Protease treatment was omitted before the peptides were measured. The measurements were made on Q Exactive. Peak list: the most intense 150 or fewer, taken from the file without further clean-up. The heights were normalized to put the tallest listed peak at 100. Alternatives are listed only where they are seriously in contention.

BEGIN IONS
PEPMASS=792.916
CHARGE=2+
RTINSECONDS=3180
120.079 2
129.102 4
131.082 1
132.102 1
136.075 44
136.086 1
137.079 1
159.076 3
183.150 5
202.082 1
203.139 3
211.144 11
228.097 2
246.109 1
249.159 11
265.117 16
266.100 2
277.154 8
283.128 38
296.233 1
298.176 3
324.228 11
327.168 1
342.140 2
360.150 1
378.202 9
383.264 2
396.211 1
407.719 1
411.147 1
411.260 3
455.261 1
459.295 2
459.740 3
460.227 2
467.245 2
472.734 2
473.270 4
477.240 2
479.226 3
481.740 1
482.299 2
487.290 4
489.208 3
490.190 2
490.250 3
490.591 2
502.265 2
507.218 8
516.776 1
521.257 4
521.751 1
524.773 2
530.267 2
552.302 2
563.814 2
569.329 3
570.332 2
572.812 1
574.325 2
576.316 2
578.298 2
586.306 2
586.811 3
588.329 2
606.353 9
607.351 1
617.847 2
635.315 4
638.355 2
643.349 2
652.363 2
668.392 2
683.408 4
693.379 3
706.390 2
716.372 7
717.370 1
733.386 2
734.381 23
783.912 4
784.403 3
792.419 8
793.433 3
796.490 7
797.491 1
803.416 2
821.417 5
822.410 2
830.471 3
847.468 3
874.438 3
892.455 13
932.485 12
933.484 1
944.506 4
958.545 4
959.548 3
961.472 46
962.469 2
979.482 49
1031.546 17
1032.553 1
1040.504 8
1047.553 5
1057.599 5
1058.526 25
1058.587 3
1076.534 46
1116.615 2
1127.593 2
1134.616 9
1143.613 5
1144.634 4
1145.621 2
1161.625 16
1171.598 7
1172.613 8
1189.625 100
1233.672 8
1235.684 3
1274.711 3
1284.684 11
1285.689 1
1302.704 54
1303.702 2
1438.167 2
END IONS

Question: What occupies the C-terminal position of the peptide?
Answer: T, threonine.

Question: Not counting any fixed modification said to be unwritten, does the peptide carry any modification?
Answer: No, none to report.

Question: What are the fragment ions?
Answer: 283.128 [y2+ +YT] | 396.211 [y3+ +L] | 606.353 [y5+ +PL] | 693.379 [y6+ +S] | 159.076 [b2+ +GT] | 246.109 [b3+ +S] | 360.150 [b4+ +N] | 507.218 [b5+ +F] | 635.315 [b6+ +K] | 734.381 [b7+ +V] | 821.417 [b8+ +S] | 892.455 [b9+ +A] | 979.482 [b10+ +S] | 490.250 [b10++] | 1076.534 [b11+ +P] | 1189.625 [b12+ +L] | 1302.704 [b13+ +L] | 733.386 [b14++ +Y] | 265.117 [y2-H2O+] | 378.202 [y3-H2O+] | 228.097 [b3-H2O+] | 342.140 [b4-H2O+] | 489.208 [b5-H2O+] | 490.190 [b5-NH3+] | 716.372 [b7-H2O+] | 874.438 [b9-H2O+] | 961.472 [b10-H2O+] | 1058.526 [b11-H2O+] | 1171.598 [b12-H2O+] | 586.306 [b12-H2O++] | 1284.684 [b13-H2O+] | 643.349 [b13-NH3++] | 131.082 [a2+] | 479.226 [a5+] | 706.390 [a7+] | 1161.625 [a12+] | 1274.711 [a13+] | 783.912 [precursor-H2O++] | 784.403 [precursor-NH3++] | 183.150 [internal-PL-CO] | 202.082 [internal-SN] | 211.144 [internal-PL] | 249.159 [internal-LY-CO] | 277.154 [internal-LY] | 298.176 [internal-SPL] | 324.228 [internal-PLL] | 411.260 [internal-SPLL] | 487.290 [internal-PLLY] | 120.079 [imm(F)] | 136.075 [imm(Y)] | 137.079 [imm(Y) iso1] | 607.351 [y5+ iso1] | 717.370 [b7-H2O+ iso1] | 962.469 [b10-H2O+ iso1] | 1285.689 [b13-H2O+ iso1] | 1303.702 [b13+ iso1]

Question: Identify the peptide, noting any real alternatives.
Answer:
1. GTSNFKVSASPLLYT [99%]